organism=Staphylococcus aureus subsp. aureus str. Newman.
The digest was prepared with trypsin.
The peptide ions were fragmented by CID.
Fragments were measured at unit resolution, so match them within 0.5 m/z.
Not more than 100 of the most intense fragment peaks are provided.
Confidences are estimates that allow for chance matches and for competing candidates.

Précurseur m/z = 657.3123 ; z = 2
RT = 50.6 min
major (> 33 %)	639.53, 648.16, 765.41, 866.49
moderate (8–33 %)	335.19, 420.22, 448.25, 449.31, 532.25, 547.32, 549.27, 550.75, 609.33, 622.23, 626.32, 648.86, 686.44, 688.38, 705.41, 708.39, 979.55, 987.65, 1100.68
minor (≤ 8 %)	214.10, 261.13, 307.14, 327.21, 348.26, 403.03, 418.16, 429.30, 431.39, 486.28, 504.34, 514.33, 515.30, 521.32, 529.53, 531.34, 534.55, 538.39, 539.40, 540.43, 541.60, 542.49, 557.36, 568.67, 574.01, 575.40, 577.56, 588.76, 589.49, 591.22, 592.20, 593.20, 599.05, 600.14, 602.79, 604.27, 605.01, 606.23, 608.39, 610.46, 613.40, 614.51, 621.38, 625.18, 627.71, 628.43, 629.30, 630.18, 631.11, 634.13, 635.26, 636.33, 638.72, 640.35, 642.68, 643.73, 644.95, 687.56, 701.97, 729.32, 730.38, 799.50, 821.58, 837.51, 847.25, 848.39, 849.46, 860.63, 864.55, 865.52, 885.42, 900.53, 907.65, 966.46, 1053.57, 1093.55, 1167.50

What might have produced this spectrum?
GYNITGVC(+57.02)TSNK
Confidence: near certain

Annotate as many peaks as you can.
261.13 [y2] | 348.26 [y3] | 449.31 [y4] | 609.33 [y5] | 708.39 [y6] | 765.41 [y7] | 866.49 [y8] | 979.55 [y9] | 1093.55 [y10] | 547.32 [y10^2] | 335.19 [b3] | 448.25 [b4] | 549.27 [b5] | 705.41 [b7] | 865.52 [b8] | 966.46 [b9] | 1053.57 [b10] | 1167.50 [b11] | 531.34 [b5-H2O] | 532.25 [b5-NH3] | 688.38 [b7-NH3] | 307.14 [a3] | 420.22 [a4] | 521.32 [a5] | 648.16 [precursor-H2O^2] | 610.46 [y5+i]

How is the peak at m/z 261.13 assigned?
m/z 261.13 is y2: the last 2 residues (NK), charge 1+.

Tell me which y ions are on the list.
y2, y3, y4, y5, y6, y7, y8, y9 and y10.

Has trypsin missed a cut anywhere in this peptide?
No site was missed.